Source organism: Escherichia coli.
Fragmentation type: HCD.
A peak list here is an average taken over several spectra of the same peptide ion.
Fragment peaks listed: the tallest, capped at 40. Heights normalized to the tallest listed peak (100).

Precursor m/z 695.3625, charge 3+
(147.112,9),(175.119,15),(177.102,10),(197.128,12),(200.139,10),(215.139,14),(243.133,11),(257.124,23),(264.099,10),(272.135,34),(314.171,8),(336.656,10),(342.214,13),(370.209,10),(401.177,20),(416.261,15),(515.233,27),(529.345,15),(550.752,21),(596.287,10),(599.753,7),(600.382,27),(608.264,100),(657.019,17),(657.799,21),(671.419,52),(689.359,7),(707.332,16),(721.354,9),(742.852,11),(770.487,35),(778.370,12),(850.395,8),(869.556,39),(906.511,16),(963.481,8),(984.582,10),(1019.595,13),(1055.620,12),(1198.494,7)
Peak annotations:
  175.119 y1
  416.261 y4
  529.345 y5
  600.382 y6
  671.419 y7
  770.487 y8
  869.556 y9
  984.582 y10
  1055.620 y11
  657.019 y18 3+
  272.135 b2
  336.656 b5 2+
  401.177 b6 2+
  515.233 b8 2+
  550.752 b9 2+
  608.264 b10 2+
  657.799 b11 2+
  707.332 b12 2+
  742.852 b13 2+
  778.370 b14 2+
  1198.494 b10-NH3
  599.753 b10-NH3 2+
  689.359 prec-H2O 3+
  314.171 int. DVV
Candidate sequences: {"DRRDEEVEADVVAAIALGR": "99%"}
Elemental formula: C86H146N28O32 | Theoretical neutral mass: 2083.0658 Da | Bond coverage: 13 of 18 | Protein: Thiamine-phosphate synthase (thiE, P30137) | Taxon: Escherichia coli